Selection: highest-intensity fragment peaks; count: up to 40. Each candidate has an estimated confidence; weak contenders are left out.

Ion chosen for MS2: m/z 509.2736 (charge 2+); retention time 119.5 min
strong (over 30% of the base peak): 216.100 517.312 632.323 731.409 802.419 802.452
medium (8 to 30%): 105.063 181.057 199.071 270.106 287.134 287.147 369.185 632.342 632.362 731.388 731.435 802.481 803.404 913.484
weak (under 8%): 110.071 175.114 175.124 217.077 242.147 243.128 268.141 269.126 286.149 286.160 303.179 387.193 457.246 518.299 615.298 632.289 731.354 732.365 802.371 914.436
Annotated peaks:
y7 802.452
b2 216.100
y4 517.312
y6 731.409
y5 632.342
b3 287.134
b2-17 199.071
b3-17 270.106
b4-17 369.185
y8-17 913.484
y2 303.179
int. IQ 242.147
b3-18 269.126
y2-17 286.149
int. AVDT 387.193
y8-17^2 457.246
Match: SQAVDTIQR
How sure: confident, 99%
Not ruled out: n/a
Molecular formula: C41H72N14O16 | Matched intensity: 57% | Bonds covered: 5 of 8 | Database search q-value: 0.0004 | Neutral mass: 1016.533 Da | Residues whose order the peaks leave open: S1-Q2, T6-I7, Q8-R9

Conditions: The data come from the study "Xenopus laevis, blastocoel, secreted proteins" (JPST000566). The sample under study is from Xenopus laevis. Proteins were proteolysed with trypsin.